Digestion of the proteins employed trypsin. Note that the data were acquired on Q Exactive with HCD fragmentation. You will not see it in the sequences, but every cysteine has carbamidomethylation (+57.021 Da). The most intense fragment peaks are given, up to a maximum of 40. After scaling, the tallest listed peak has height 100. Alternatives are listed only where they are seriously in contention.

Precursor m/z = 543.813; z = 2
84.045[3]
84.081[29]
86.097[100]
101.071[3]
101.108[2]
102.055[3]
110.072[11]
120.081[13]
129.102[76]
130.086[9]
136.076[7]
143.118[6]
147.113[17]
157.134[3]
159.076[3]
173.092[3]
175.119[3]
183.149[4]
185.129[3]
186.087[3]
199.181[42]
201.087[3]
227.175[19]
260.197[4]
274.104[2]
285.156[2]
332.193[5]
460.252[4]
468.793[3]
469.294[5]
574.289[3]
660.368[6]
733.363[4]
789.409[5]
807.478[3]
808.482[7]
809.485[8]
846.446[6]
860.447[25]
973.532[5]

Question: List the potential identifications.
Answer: ILAESLQANK (prob. 99%)

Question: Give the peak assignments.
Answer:
84.045 immonium E-18
84.081 immonium K-17
86.097 immonium L/I
101.071 immonium Q
101.108 immonium K
102.055 immonium E
129.102 y1-18
130.086 y1-17
147.113 y1
157.134 LA-28 internal
173.092 AE-28 internal
185.129 LA internal
186.087 AN internal
199.181 a2
201.087 AE internal
227.175 b2
332.193 y3
460.252 y4
660.368 y6
789.409 y7
860.447 y8
973.532 y9

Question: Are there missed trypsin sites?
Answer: None.

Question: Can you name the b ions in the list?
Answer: b2.

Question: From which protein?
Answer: Homoserine dehydrogenase (Cthe_0290, A3DC50, Acetivibrio thermocellus), residues 141 to 150.